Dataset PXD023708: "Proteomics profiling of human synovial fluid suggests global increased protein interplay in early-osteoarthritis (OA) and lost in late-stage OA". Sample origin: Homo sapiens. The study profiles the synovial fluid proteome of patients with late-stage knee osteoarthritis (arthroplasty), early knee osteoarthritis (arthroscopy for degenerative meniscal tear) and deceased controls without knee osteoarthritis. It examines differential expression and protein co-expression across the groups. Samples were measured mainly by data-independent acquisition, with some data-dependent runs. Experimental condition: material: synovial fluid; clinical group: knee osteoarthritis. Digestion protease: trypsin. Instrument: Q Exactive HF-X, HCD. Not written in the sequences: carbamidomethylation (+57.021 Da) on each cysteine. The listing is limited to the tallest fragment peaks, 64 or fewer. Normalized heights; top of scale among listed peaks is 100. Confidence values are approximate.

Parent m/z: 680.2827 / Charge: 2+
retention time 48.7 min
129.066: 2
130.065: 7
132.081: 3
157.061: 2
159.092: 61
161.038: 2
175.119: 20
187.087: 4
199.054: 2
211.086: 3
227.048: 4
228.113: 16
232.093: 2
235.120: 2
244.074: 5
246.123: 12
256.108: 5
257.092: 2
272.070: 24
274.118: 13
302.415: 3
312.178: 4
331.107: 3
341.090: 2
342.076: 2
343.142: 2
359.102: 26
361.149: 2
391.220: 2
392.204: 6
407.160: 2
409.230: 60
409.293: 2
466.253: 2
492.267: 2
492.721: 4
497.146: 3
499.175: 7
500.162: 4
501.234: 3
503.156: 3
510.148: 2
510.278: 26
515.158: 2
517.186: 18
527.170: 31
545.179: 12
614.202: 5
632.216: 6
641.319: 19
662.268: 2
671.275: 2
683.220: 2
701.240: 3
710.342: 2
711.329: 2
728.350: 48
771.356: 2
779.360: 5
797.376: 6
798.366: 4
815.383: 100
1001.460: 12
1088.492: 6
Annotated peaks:
y1+: 175.119
y2+: 312.178
y3+: 409.230
y4+: 510.278
y5+: 641.319
y6+: 728.350
y7+: 815.383
y8+: 1001.460
y8++: 501.234
y9+: 1088.492
b2+: 272.070
b3+: 359.102
b4+: 545.179
b5+: 632.216
y3-H2O+: 391.220
y3-NH3+: 392.204
y4-H2O+: 492.267
y6-H2O+: 710.342
y6-NH3+: 711.329
y7-H2O+: 797.376
y8-NH3++: 492.721
b3-H2O+: 341.090
b3-NH3+: 342.076
b4-H2O+: 527.170
b5-H2O+: 614.202
b6-H2O+: 701.240
a2+: 244.074
a3+: 331.107
a4+: 517.186
precursor-H2O++: 671.275
int(PH): 235.120
int(SW-CO): 246.123
int(SW-H2O): 256.108
int(SW): 274.118
int(SWS-H2O): 343.142
int(SWS): 361.149
int(SSMT): 407.160
immonium W: 159.092
Interpretation: CQ(-17.03)SWSSMTPHR
Confidence in the match: strong
Close rivals: nothing close
Mods: ammonia loss on Q2; Chemical formula: C56H82N18O18S2; Calculated monoisotopic mass: 1358.5496 Da; Matched intensity: 86%